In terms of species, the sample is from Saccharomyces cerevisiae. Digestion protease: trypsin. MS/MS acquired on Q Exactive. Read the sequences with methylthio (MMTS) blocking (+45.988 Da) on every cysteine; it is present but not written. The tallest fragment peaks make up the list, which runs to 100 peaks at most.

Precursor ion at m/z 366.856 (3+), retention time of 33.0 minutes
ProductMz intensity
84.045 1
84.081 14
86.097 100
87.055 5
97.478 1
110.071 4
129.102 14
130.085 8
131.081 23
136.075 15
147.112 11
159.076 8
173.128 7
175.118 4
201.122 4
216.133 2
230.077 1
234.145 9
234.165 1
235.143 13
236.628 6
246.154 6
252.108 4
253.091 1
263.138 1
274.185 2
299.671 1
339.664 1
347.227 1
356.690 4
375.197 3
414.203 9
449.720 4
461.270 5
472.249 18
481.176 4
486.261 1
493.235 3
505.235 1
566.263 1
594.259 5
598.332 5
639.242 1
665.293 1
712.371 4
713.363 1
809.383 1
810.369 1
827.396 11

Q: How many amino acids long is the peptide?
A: It has 10 residues.

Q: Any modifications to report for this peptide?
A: Yes. Present: deamidation on N4.

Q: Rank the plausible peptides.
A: ISAN[+0.9840]NHNISK
Probability: 95%

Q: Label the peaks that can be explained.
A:
immonium K-NH3 84.081
immonium L/I 86.097
immonium N 87.055
immonium H 110.071
y1-H2O 129.102
y1-NH3 130.085
SA-CO internal 131.081
y1 147.112
SA internal 159.076
a2 173.128
b2 201.122
y2-H2O 216.133
N[+0.9840]N internal 230.077
y2 234.145
NH internal 252.108
y5++ 299.671
y3 347.227
y6++ 356.690
y7++ 414.203
y8++ 449.720
y4 461.270
N[+0.9840]NHN internal 481.176
y9++ 493.235
y5 598.332
y6 712.371
y7-H2O 809.383
y7-NH3 810.369
y7 827.396

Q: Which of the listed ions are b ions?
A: b2.